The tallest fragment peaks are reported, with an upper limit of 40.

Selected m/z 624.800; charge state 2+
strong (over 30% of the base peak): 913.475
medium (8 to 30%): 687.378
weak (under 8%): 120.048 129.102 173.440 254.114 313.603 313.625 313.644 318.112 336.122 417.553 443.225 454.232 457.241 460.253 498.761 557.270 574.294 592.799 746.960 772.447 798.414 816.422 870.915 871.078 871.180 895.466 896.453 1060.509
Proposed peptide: STM[Oxidation]PELNPTSR
Estimated confidence: firm
Other contenders: none
Share of listed intensity explained: 85%
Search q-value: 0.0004
Protein match: Proteoglycan 4 (PRG4, Q92954)
Position in protein: 1057-1067
Precursor neutral mass: 1247.585 Da
Stretches of unproven order: S1-T2, P8-R11
Fragment assignments: 318.112 [b3-18]; 336.122 [b3]; 443.225 [y4-17]; 454.232 [int PELN]; 457.241 [y8^2]; 460.253 [y4]; 557.270 [y5-17]; 574.294 [y5]; 592.799 [parent-64^2]; 687.378 [y6]; 798.414 [y7-18]; 816.422 [y7]; 895.466 [y8-18]; 896.453 [y8-17]; 913.475 [y8]; 1060.509 [y9]

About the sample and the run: organism=Homo sapiens. Measurement was carried out with no protease digestion. The spectra were recorded on Orbitrap Fusion.